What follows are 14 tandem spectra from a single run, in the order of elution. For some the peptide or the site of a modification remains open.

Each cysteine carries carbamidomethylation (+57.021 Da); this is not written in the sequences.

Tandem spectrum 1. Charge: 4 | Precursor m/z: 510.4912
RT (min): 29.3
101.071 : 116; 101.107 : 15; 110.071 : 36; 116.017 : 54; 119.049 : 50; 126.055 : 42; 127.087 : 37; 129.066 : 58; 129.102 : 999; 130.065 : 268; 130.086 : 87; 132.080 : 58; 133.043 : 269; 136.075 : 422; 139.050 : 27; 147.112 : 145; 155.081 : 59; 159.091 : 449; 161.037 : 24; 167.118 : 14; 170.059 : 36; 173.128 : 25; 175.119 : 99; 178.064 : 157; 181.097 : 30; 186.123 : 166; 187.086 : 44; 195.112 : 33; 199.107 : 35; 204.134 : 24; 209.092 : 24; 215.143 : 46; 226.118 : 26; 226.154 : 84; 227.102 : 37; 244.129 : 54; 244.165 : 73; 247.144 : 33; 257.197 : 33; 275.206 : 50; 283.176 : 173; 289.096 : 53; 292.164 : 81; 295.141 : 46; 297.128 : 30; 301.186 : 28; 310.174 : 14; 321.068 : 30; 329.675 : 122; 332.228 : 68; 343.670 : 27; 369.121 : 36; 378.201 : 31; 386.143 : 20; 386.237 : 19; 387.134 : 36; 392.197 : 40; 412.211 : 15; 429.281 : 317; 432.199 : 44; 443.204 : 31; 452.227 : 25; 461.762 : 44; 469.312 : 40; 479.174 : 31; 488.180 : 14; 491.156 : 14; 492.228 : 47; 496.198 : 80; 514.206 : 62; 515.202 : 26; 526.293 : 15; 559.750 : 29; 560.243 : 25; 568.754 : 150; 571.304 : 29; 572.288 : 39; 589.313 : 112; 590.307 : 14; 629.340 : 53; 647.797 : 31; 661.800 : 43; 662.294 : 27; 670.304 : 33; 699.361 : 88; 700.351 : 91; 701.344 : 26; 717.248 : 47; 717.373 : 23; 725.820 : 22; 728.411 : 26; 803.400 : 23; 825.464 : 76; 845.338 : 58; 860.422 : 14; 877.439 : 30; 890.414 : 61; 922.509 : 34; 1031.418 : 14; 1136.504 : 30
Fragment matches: 147.112 (y1+), 275.206 (y2+), 332.228 (y3+), 429.281 (y4+), 215.143 (y4++), 589.313 (y5+), 717.373 (y6+), 452.227 (y7++), 292.164 (b2+), 1136.504 (b9+), 568.754 (b9++), 661.800 (b10++), 725.820 (b11++), 129.102 (y1-H2O+), 130.086 (y1-NH3+), 257.197 (y2-H2O+), 572.288 (y5-NH3+), 700.351 (y6-NH3+), 559.750 (b9-H2O++), 560.243 (b9-NH3++), 283.176 (internal-PGK), 369.121 (internal-PEC-H2O), 387.134 (internal-PEC), 443.204 (internal-CPGK), 491.156 (internal-CQSD), 717.248 (internal-PECQSD), 101.071 (imm(Q)), 101.107 (imm(K)), 133.043 (imm(C(cam))), 136.075 (imm(Y)), 159.091 (imm(W))
Putative peptide: YKKPECQSDWQCPGKK (99%)
Protein match: Antileukoproteinase (SLPI, P03973) | Location: 46-61 | Precursor neutral mass: 2037.936 Da

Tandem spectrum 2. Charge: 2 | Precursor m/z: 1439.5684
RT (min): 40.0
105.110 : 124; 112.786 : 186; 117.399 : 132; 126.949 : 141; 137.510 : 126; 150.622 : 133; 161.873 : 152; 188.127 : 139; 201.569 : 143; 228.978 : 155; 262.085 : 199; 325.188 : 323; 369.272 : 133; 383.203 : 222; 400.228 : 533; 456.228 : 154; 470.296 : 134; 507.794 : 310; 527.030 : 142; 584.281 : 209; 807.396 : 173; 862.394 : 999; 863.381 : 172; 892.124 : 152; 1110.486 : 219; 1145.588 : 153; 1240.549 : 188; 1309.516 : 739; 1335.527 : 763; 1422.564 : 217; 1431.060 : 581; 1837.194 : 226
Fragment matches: 400.228 (y3+), 862.394 (y7+), 1335.527 (y11+), 1422.564 (y12+), 262.085 (b2+), 1110.486 (b9+), 383.203 (y3-NH3+), 584.281 (y5-NH3+), 1431.060 (p-NH3++), 325.188 (internal-PLN), 456.228 (internal-PLNM)
Putative peptide: TCPLNMQHQECGSPCTDTCSNPQR (90%)
Protein match: Mucin-5B (MUC5B, Q9HC84) | Location: 328-351 | Precursor neutral mass: 2877.122 Da

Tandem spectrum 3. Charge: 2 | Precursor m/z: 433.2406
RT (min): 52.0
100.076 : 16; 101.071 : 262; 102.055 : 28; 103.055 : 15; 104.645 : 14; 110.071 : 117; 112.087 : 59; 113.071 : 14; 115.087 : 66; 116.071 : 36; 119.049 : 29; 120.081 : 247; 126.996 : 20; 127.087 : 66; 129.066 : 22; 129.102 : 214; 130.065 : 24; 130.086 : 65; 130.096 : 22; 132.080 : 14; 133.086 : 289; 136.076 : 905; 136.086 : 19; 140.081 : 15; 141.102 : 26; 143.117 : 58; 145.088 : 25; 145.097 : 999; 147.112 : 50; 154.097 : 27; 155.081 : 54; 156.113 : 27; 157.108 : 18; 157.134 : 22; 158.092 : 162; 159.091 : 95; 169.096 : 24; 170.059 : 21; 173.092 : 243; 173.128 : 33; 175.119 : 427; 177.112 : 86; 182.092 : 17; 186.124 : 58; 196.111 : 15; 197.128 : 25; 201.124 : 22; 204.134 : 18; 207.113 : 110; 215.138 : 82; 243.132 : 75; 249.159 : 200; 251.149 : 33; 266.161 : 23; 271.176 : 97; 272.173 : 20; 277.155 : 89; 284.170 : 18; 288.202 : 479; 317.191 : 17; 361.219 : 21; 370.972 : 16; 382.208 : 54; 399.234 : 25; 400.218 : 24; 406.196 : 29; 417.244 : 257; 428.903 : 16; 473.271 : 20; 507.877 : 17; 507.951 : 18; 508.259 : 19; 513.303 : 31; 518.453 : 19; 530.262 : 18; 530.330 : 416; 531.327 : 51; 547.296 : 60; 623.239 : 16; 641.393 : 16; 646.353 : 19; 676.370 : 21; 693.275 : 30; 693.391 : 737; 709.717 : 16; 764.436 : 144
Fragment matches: 175.119 (y1+), 288.202 (y2+), 417.244 (y3+), 215.138 (b2+), 157.108 (y1-H2O+), 158.092 (y1-NH3+), 271.176 (y2-NH3+), 399.234 (y3-H2O+), 400.218 (y3-NH3+), 197.128 (b2-H2O+), 102.055 (imm(E)), 112.087 (imm(R-NH3)), 136.076 (imm(Y))
Putative peptide: TLYAELR (80%); else something unlisted (20%)
Precursor neutral mass: 864.467 Da

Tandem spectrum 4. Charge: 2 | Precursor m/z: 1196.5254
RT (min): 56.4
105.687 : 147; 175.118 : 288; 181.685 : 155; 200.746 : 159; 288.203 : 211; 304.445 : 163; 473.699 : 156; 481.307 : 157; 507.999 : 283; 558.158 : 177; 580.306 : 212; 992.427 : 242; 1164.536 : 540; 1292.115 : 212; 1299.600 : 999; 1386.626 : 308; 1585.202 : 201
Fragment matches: 175.118 (y1+), 288.203 (y2+), 580.306 (y4+), 992.427 (y7+), 1299.600 (y10+), 1386.626 (y11+)
Putative peptide: GLM[+15.9949]CANSQQSPPLCHDYELR (90%)
Protein match: Mucin-5B (MUC5B, Q9HC84) | Location: 1404-1423 | Precursor neutral mass: 2391.036 Da

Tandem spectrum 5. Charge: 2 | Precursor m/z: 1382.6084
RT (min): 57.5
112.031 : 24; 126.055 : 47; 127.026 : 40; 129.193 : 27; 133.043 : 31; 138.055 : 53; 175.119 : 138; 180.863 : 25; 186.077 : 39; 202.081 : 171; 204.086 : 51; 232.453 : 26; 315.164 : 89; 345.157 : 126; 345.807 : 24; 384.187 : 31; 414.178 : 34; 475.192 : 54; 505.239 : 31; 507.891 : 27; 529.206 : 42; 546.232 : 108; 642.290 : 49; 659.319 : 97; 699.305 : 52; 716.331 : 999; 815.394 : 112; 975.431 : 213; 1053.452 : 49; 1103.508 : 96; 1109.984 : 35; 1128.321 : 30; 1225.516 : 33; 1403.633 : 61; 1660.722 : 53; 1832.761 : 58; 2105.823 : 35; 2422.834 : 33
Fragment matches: 175.119 (y1+), 505.239 (y4+), 716.331 (y6+), 815.394 (y7+), 975.431 (y8+), 1103.508 (y9+), 1403.633 (y12+), 1660.722 (y14+), 1832.761 (y16+), 1053.452 (y18++), 1109.984 (y19++), 1225.516 (y21++), 202.081 (b2+), 315.164 (b3+), 475.192 (b4+), 546.232 (b5+), 659.319 (b6+), 699.305 (y6-NH3+), 529.206 (b5-NH3+), 642.290 (b6-NH3+), 345.157 (internal-LCA), 133.043 (imm(C(cam)))
Putative peptide: SNLCALCIGDEQGENKCVPNSNER (99%)
Protein match: Lactotransferrin (LTF, P02788) | Location: 520-543 | Precursor neutral mass: 2763.202 Da

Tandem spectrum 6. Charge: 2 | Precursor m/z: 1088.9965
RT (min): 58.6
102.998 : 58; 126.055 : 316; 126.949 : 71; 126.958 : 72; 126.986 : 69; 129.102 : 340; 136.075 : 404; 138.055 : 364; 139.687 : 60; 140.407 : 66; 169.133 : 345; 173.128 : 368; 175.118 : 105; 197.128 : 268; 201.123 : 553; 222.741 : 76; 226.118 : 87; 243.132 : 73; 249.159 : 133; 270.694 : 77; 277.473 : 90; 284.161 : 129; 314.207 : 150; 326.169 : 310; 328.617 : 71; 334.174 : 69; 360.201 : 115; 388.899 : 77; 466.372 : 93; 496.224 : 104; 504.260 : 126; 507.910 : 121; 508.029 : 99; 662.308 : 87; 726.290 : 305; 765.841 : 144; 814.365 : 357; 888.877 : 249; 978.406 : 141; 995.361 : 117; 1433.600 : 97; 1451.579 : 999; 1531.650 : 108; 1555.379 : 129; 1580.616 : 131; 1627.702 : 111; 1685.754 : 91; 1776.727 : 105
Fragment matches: 175.118 (y1+), 360.201 (y3+), 662.308 (y6+), 978.406 (y9+), 1451.579 (y13+), 726.290 (y13++), 1580.616 (y14+), 1776.727 (y16+), 888.877 (y16++), 201.123 (b2+), 314.207 (b3+), 173.128 (a2+), 284.161 (internal-SPV), 326.169 (internal-PVE)
Putative peptide: TVLSPVEPSCEGMQCAAGQR (90%)
Protein match: IgGFc-binding protein (FCGBP, Q9Y6R7) | Location: 435-454 | Precursor neutral mass: 2175.978 Da

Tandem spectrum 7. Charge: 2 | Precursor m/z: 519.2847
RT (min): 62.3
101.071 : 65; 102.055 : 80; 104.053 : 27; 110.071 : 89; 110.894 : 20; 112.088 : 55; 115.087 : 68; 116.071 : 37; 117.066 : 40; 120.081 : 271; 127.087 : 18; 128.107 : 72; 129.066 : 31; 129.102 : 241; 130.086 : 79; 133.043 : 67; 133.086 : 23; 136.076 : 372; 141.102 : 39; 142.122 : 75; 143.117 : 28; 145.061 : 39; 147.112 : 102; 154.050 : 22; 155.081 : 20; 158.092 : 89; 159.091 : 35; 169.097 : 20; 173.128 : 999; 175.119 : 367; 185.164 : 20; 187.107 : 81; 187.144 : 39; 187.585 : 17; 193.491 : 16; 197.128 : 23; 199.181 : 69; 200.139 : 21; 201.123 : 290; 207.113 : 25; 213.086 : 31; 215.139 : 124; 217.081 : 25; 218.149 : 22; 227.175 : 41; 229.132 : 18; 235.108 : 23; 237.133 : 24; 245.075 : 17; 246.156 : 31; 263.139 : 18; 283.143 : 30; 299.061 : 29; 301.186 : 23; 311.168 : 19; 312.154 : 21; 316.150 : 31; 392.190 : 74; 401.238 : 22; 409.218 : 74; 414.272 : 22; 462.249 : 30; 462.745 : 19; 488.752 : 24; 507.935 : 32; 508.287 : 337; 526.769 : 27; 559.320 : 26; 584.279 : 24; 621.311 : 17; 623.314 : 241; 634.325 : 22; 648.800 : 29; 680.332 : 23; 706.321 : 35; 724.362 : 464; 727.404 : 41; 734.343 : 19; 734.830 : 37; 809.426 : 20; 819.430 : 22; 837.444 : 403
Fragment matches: 175.119 (y1+), 724.362 (y6+), 837.444 (y7+), 201.123 (b2+), 401.238 (b4+), 158.092 (y1-NH3+), 819.430 (y7-H2O+), 173.128 (a2+), 316.150 (internal-LSD), 112.088 (imm(R-NH3)), 120.081 (imm(F))
Putative peptide: TVLSDFISR (35%); else something unlisted (65%)
Precursor neutral mass: 1036.555 Da

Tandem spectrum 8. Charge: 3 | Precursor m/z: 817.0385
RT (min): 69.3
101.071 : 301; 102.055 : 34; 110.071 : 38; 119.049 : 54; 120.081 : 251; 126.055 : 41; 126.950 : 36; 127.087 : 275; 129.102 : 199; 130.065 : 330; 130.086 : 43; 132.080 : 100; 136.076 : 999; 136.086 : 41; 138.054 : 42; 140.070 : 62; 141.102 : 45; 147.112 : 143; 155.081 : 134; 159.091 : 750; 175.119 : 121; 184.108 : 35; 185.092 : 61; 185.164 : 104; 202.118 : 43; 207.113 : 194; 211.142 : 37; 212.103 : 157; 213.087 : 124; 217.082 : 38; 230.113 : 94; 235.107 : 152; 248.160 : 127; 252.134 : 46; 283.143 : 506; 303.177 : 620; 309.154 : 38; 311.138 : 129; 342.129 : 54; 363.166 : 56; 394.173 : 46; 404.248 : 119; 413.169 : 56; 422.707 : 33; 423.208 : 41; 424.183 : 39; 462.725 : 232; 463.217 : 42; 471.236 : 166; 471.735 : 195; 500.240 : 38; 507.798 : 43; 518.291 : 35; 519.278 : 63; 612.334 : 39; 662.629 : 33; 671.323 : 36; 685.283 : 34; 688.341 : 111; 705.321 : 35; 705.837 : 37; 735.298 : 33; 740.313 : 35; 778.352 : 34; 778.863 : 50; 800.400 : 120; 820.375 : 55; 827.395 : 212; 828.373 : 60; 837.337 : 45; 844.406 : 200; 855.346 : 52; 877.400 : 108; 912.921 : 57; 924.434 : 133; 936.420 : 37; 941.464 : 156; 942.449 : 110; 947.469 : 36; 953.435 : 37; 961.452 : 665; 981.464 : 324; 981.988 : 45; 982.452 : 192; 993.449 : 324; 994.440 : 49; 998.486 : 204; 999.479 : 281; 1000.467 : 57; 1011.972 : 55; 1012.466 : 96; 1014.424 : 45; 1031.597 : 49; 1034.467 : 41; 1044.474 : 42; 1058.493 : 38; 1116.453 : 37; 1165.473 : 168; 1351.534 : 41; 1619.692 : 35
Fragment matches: 175.119 (y1+), 303.177 (y2+), 688.341 (y5+), 705.321 (y11++), 778.863 (y12++), 993.449 (y16++), 235.107 (b2+), 363.166 (b3+), 671.323 (y5-NH3+), 936.420 (y15-NH3++), 961.452 (y16-CH4SO++), 207.113 (a2+), 101.071 (imm(Q)), 120.081 (imm(F)), 136.076 (imm(Y))
Putative peptide: YAQTPANM[+15.9949]FYIVACDNRDQR (90%)
Protein match: Non-secretory ribonuclease (RNASE2, P10153) | Location: 125-144 | Precursor neutral mass: 2448.094 Da

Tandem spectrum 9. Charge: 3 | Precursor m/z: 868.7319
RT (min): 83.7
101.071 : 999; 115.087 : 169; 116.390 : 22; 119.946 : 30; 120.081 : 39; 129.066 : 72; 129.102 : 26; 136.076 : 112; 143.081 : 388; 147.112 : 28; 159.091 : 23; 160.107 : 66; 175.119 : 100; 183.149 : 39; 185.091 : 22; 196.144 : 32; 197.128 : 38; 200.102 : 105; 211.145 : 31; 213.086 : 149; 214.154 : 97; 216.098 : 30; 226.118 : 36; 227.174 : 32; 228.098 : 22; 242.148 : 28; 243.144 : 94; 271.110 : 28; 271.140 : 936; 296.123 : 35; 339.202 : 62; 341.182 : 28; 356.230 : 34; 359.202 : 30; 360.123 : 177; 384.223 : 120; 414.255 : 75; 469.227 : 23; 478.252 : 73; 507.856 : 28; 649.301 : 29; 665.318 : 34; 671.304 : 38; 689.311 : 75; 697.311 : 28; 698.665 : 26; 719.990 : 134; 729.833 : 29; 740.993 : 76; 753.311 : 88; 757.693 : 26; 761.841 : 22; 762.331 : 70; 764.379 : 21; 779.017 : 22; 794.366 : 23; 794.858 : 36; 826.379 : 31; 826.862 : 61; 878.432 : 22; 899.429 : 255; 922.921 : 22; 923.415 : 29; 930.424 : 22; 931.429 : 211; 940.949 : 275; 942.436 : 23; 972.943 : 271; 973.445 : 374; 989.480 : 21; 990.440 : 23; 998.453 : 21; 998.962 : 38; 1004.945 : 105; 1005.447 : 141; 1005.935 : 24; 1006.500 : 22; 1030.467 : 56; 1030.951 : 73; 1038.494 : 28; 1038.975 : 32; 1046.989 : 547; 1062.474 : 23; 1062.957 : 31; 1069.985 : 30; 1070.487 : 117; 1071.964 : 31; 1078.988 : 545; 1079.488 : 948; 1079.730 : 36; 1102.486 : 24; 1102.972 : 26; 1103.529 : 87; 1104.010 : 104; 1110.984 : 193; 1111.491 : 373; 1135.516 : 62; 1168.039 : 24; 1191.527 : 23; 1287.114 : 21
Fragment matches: 175.119 (y1+), 478.252 (y3+), 753.311 (y5+), 697.311 (y11++), 761.841 (y12++), 931.429 (y15++), 1004.945 (y16++), 1110.984 (y18++), 143.081 (b2+), 271.140 (b3+), 384.223 (b4+), 414.255 (y3-CH4SO+), 689.311 (y5-CH4SO+), 665.318 (y11-CH4SO++), 899.429 (y15-CH4SO++), 922.921 (y15-NH3++), 972.943 (y16-CH4SO++), 1078.988 (y18-CH4SO++), 115.087 (a2+), 243.144 (a3+), 356.230 (a4+), 339.202 (internal-QLP), 360.123 (internal-PDM[+15.9949]), 469.227 (internal-PLEE), 101.071 (imm(Q)), 923.415 (y15-NH3++ M+1), 973.445 (y16-CH4SO++ M+1), 1005.447 (y16++ M+1), 1079.488 (y18-CH4SO++ M+1), 1111.491 (y18++ M+1)
Putative peptide: AAQLPDM[+15.9949]PLEELGQQVDCDRM[+15.9949]R (99%)
Protein match: Mucin-5B (MUC5B, Q9HC84) | Location: 1382-1403 | Precursor neutral mass: 2603.174 Da

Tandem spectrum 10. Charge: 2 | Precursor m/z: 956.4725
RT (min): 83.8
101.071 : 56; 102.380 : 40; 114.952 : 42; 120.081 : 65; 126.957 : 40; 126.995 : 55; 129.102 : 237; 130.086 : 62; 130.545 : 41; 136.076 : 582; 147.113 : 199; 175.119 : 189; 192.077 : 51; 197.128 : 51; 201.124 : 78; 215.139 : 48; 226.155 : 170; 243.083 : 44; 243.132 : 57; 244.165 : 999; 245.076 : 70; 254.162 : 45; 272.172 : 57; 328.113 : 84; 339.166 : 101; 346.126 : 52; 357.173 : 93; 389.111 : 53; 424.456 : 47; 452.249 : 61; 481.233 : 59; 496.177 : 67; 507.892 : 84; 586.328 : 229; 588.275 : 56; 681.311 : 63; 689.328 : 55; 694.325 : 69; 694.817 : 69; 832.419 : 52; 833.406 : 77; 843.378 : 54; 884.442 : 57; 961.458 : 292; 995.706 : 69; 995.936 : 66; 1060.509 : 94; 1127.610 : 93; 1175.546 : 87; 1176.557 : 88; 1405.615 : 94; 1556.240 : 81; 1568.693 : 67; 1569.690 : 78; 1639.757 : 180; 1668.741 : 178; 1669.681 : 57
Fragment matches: none
Putative peptide: no reliable match
Precursor neutral mass: 1910.930 Da

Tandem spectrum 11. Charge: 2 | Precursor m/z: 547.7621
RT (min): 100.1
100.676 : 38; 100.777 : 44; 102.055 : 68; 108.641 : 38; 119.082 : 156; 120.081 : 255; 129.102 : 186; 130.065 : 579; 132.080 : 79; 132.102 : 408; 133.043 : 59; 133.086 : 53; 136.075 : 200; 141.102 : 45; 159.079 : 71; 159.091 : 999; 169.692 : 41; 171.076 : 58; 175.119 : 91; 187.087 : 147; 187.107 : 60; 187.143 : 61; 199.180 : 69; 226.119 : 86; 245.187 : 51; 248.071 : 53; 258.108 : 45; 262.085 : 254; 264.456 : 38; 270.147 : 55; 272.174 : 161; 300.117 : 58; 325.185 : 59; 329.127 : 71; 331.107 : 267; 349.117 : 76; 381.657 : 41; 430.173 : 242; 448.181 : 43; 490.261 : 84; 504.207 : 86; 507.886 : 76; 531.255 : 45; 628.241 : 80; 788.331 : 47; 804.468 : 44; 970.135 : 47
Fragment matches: 132.102 (y1+), 245.187 (y2+), 262.085 (b2+), 349.117 (b3+), 448.181 (b4+), 331.107 (b3-H2O+), 430.173 (b4-H2O+), 102.055 (imm(E)), 133.043 (imm(C(cam))), 159.091 (imm(W))
Putative peptide: TCSVSEWII (99%)
Protein match: Beta-microseminoprotein (MSMB, P08118) | Location: 106-114 | Precursor neutral mass: 1093.510 Da

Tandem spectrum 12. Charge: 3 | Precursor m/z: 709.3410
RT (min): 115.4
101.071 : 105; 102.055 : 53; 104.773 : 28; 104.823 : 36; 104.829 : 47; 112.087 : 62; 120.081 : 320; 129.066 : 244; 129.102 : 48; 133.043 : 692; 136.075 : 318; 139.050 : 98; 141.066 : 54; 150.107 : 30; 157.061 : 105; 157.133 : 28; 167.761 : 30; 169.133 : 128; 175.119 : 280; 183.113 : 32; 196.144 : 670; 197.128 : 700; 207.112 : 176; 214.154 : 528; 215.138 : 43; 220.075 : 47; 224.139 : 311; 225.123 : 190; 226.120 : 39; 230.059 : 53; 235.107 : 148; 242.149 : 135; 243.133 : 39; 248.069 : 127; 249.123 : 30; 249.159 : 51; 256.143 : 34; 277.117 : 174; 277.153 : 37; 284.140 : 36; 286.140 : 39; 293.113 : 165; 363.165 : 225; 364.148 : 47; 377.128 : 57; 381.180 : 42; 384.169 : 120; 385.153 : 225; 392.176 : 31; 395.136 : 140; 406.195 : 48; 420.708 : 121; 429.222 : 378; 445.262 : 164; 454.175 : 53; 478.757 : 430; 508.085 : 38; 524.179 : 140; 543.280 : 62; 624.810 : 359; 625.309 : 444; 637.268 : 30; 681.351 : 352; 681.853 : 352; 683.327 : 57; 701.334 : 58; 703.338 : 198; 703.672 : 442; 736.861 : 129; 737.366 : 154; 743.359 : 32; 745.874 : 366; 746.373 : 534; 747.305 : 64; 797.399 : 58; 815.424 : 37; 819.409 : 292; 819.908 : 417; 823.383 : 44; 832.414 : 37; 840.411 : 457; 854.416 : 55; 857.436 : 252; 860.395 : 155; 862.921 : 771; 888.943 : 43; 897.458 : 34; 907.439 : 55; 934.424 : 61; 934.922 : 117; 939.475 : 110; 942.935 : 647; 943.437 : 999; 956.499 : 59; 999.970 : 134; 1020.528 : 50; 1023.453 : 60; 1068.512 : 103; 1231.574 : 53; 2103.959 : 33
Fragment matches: 175.119 (y1+), 445.262 (y3+), 857.436 (y6+), 429.222 (y6++), 956.499 (y7+), 478.757 (y7++), 543.280 (y8++), 624.810 (y9++), 681.351 (y10++), 745.874 (y11++), 819.409 (y12++), 862.921 (y13++), 942.935 (y14++), 242.149 (b2+), 743.359 (y5-NH3+), 840.411 (y6-NH3+), 420.708 (y6-NH3++), 939.475 (y7-NH3+), 1068.512 (y8-NH3+), 1231.574 (y9-NH3+), 736.861 (y11-H2O++), 737.366 (y11-NH3++), 854.416 (y13-NH3++), 934.424 (y14-NH3++), 224.139 (b2-H2O+), 225.123 (b2-NH3+), 384.169 (b3-H2O+), 385.153 (b3-NH3+), 747.305 (b6-H2O+), 860.395 (b7-H2O+), 1023.453 (b8-H2O+), 101.071 (a1+), 214.154 (a2+), 703.338 (p-H2O+++), 703.672 (p-NH3+++), 169.133 (internal-VP-CO), 197.128 (internal-VP), 207.112 (internal-SF-CO), 215.138 (internal-EI-CO), 220.075 (internal-CS-CO), 230.059 (internal-CS-H2O), 235.107 (internal-SF), 243.133 (internal-EI), 248.069 (internal-CS), 249.123 (internal-FE-CO), 249.159 (internal-IY-CO), 256.143 (internal-PW-CO), 277.117 (internal-FE), 277.153 (internal-IY), 284.140 (internal-PW), 293.113 (internal-YE), 364.148 (internal-SFE), 377.128 (internal-CSF-H2O), 395.136 (internal-CSF), 406.195 (internal-EIY), 524.179 (internal-CSFE), 683.327 (internal-PWENR), 102.055 (imm(E)), 112.087 (imm(R-NH3)), 120.081 (imm(F)), 133.043 (imm(C(cam))), 136.075 (imm(Y)), 625.309 (y9++ M+1), 681.853 (y10++ M+1), 746.373 (y11++ M+1), 819.908 (y12++ M+1), 934.922 (y14-NH3++ M+1), 943.437 (y14++ M+1)
Putative peptide: QLCSFEIYEVPWENRR (99%)
Protein match: Cystatin-SN (CST1, P01037) | Location: 116-131 | Precursor neutral mass: 2125.001 Da

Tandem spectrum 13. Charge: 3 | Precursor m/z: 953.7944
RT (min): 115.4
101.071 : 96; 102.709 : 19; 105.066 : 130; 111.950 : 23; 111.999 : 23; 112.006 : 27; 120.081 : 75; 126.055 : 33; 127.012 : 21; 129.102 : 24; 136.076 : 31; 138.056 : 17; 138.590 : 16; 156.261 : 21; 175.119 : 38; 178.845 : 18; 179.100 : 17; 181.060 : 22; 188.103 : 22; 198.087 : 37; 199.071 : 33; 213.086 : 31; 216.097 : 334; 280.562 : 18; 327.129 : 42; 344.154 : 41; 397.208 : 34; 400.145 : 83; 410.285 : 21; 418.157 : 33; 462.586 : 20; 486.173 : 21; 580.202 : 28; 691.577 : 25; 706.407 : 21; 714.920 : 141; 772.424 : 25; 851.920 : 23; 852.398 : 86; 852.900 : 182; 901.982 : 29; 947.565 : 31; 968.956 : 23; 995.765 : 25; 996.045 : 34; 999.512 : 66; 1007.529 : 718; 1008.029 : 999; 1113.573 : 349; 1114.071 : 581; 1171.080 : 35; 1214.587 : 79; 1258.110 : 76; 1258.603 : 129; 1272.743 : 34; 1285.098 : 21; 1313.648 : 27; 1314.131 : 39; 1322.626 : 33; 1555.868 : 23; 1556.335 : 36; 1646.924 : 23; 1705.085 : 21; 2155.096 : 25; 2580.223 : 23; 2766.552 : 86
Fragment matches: 175.119 (y1+), 947.565 (y9+), 714.920 (y13++), 772.424 (y14++), 901.982 (y16++), 1007.529 (y18++), 1113.573 (y20++), 1171.080 (y21++), 1214.587 (y22++), 1258.110 (y23++), 216.097 (b2+), 344.154 (b3+), 706.407 (y13-NH3++), 198.087 (b2-H2O+), 199.071 (b2-NH3+), 327.129 (b3-NH3+), 188.103 (a2+), 418.157 (internal-QSSD), 101.071 (imm(Q)), 136.076 (imm(Y)), 1008.029 (y18++ M+1), 1114.071 (y20++ M+1), 1258.603 (y23++ M+1)
Putative peptide: SQQSSDPDPNCVDRPVEGYLAVAVVR selected as M+1 (90%)
Precursor neutral mass: 2858.361 Da (M+1 peak)

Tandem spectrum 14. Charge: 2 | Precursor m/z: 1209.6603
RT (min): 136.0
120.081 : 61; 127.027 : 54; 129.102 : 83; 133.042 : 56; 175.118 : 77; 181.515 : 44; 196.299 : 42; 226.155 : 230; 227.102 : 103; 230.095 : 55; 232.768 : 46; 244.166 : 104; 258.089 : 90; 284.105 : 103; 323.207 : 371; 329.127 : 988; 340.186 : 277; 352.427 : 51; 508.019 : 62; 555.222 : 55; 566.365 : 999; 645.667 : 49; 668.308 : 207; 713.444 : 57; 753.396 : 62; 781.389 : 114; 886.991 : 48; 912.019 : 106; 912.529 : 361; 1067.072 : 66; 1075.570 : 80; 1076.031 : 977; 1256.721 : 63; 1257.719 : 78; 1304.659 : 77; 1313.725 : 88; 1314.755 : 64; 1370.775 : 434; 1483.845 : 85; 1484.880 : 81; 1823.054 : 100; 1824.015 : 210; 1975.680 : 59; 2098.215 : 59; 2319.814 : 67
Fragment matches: none
Putative peptide: no confident match
Precursor neutral mass: 2417.306 Da

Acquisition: The study's record names Mycobacterium tuberculosis and Homo sapiens. Sample conditions: extract: FASP tryptic digest. The protein sample was treated with trypsin for digestion. Peptides were fragmented with HCD and the spectra were recorded on Q Exactive.